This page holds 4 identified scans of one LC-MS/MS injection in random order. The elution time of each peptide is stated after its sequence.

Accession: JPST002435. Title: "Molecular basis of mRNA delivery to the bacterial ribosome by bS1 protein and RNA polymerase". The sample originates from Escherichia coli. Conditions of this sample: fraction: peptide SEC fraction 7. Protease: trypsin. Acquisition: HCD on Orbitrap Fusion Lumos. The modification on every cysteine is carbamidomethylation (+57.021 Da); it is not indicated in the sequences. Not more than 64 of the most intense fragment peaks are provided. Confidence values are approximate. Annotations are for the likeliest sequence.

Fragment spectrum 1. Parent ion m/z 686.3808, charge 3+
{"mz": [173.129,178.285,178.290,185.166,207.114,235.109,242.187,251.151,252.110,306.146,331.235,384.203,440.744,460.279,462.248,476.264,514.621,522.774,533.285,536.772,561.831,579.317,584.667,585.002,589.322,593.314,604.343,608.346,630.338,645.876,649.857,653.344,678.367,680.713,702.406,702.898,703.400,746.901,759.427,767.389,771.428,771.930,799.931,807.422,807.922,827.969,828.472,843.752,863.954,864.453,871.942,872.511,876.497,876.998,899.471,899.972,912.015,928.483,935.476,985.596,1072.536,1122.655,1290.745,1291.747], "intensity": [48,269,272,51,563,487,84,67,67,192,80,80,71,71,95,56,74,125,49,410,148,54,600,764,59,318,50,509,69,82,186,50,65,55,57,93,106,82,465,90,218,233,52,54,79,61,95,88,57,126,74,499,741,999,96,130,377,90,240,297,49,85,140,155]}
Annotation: 207.114: a2+ | 235.109: b2+ | 242.187: y2-H2O+ | 251.151: internal LH | 252.110: internal HN | 306.146: b3+ | 331.235: y3+ | 460.279: y4+ | 462.248: internal PLHN | 536.772: b10++ | 561.831: y10++ | 584.667: y16+++ | 585.002: y16+++ isotope | 589.322: y5+ | 593.314: b11++ | 608.346: y17+++ | 630.338: internal PLHNPA | 645.876: y12++ | 649.857: b12++ | 653.344: b6+ | 678.367: b13++ | 702.406: y6+ | 702.898: y13++ | 703.400: y13++ isotope | 759.427: y7+ | 767.389: b7+ | 771.428: y14++ | 771.930: y14++ isotope | 827.969: y15++ | 828.472: y15++ isotope | 863.954: b16++ | 872.511: y8+ | 876.497: y16++ | 876.998: y16++ isotope | 899.471: b17++ | 899.972: b17++ isotope | 912.015: y17++ | 935.476: b9+ | 985.596: y9+ | 1072.536: b10+ | 1122.655: y10+ | 1290.745: y12+ | 1291.747: y12+ isotope
Suggested sequence: SFAPLHNPAHLIGIEEALK
Confidence in the match: 99%
Competing matches: n/a
RT: 60.5 min

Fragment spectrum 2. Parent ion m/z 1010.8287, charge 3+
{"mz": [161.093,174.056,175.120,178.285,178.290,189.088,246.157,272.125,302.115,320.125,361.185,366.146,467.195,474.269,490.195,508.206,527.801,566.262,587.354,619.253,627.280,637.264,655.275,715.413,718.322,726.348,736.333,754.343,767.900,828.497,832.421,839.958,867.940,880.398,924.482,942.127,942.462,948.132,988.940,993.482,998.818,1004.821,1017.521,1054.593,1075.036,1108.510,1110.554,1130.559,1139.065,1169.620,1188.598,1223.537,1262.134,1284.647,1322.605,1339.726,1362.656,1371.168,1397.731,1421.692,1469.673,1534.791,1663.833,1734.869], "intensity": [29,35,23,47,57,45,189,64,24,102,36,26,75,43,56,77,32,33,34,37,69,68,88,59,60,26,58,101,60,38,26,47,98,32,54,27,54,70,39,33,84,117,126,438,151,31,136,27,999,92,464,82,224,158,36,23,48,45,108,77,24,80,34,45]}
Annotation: 161.093: a2+ | 175.120: y1+ | 189.088: b2+ | 246.157: y2+ | 272.125: b3-H2O+ | 302.115: internal DW | 320.125: internal TW[+31.9898] | 361.185: y3+ | 366.146: internal W[+31.9898]F | 467.195: internal TW[+31.9898]F | 474.269: y4+ | 490.195: b4-H2O+ | 508.206: b4+ | 527.801: y9++ | 566.262: internal TW[+31.9898]FV | 587.354: y5+ | 627.280: a5+ | 637.264: b5-H2O+ | 655.275: b5+ | 715.413: y6+ | 726.348: a6+ | 736.333: b6-H2O+ | 754.343: b6+ | 767.900: y13++ | 828.497: y7+ | 832.421: y14++ | 867.940: y15++ | 924.482: y16++ | 948.132: y24+++ | 988.940: b17++ | 1004.821: precursor-H2O+++ | 1017.521: y17++ | 1054.593: y9+ | 1075.036: y18++ | 1110.554: y19++ | 1130.559: y20-NH3++ | 1139.065: y20++ | 1169.620: y10+ | 1188.598: y21++ | 1262.134: y22++ | 1284.647: y11+ | 1362.656: y23-NH3++ | 1371.168: y23++ | 1397.731: y12+ | 1421.692: y24++ | 1534.791: y13+ | 1663.833: y14+ | 1734.869: y15+
Suggested sequence: STTW[+31.9898]FVGADWLAEHIDDPEIQIIDAR
Confidence in the match: 90%
Competing matches: n/a
RT: 91.0 min

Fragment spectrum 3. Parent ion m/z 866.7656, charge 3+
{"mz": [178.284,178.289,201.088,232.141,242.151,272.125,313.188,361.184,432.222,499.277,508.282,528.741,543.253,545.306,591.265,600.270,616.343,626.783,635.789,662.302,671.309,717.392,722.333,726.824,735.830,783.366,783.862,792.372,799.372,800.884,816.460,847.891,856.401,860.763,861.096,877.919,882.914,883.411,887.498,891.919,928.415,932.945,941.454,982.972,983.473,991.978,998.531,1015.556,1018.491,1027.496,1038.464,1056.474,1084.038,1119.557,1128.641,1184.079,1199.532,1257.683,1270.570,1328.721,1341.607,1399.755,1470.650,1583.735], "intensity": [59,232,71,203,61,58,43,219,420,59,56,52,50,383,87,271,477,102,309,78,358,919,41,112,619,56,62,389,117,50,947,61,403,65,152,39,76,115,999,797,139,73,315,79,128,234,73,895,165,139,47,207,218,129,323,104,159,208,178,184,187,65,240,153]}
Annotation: 201.088: internal AE | 232.141: y2+ | 242.151: internal LQ | 272.125: internal QE[+14.0157] | 313.188: internal LQA | 361.184: y3+ | 432.222: y4+ | 499.277: y10-H2O++ | 508.282: y10++ | 528.741: b8++ | 543.253: b4+ | 545.306: y5+ | 591.265: b9-H2O++ | 600.270: b9++ | 616.343: y6+ | 626.783: b10-H2O++ | 635.789: b10++ | 662.302: b11-H2O++ | 671.309: b5+ | 717.392: y7+ | 726.824: b12-H2O++ | 735.830: b12++ | 783.366: b13-H2O++ | 783.862: b13-NH3++ | 792.372: b13++ | 799.372: b6+ | 816.460: y8+ | 847.891: b14-NH3++ | 856.401: b14++ | 860.763: precursor-H2O+++ | 861.096: precursor-NH3+++ | 882.914: b15-H2O++ | 883.411: b15-NH3++ | 887.498: y9+ | 891.919: b15++ | 928.415: b7+ | 932.945: b16-NH3++ | 941.454: b16++ | 982.972: b17-H2O++ | 983.473: b17-NH3++ | 991.978: b17++ | 998.531: y10-NH3+ | 1015.556: y10+ | 1018.491: b18-H2O++ | 1027.496: b18++ | 1038.464: b8-H2O+ | 1056.474: b8+ | 1084.038: b19++ | 1119.557: b20++ | 1128.641: y11+ | 1184.079: b21++ | 1199.532: b9+ | 1257.683: y12+ | 1270.570: b10+ | 1328.721: y13+ | 1341.607: b11+ | 1399.755: y14+ | 1470.650: b12+ | 1583.735: b13+
Suggested sequence: ERQEQQEQE[+14.0157]AAELQAVTAIAEGR
Confidence in the match: 90%
Competing matches: n/a
RT: 65.1 min

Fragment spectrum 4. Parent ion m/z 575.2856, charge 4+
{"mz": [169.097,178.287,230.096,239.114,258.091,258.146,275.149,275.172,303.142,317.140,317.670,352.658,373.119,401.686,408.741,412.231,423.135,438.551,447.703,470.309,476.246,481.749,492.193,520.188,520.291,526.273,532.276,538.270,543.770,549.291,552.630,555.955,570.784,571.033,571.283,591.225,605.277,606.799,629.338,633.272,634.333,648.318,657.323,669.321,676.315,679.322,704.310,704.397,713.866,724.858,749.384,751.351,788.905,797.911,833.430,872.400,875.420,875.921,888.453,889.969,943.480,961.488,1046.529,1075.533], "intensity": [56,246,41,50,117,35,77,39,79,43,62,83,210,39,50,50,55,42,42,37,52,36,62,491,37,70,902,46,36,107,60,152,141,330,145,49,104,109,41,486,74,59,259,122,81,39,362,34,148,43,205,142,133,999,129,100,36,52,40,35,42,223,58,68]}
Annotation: 169.097: internal AP | 230.096: a2+ | 239.114: internal TH | 258.091: b2+ | 258.146: y2-NH3+ | 275.149: y4++ | 275.172: y2+ | 373.119: b3+ | 412.231: y3+ | 423.135: internal CDF | 438.551: y11+++ | 476.246: y12+++ | 492.193: a4+ | 520.188: b4+ | 520.291: internal PAITH | 532.276: y14+++ | 538.270: y9++ | 549.291: y4+ | 555.955: y15+++ | 570.784: precursor-H2O++++ | 571.033: precursor-NH3++++ | 571.283: precursor-NH3++++ isotope | 605.277: a5+ | 606.799: y10++ | 633.272: b5+ | 634.333: internal PAITHN | 648.318: y11-H2O++ | 657.323: y11++ | 669.321: b12++ | 676.315: a6+ | 704.310: b6+ | 713.866: y12++ | 749.384: y13++ | 751.351: y6+ | 788.905: y14-H2O++ | 797.911: y14++ | 833.430: y15++ | 872.400: b8+ | 875.420: b16++ | 875.921: b16++ isotope | 889.969: y16++ | 943.480: y8-H2O+ | 961.488: y8+ | 1075.533: y9+
Suggested sequence: PCDFIAPAITHNPLSDHHQK
Confidence in the match: 99%
Competing matches: n/a
RT: 47.8 min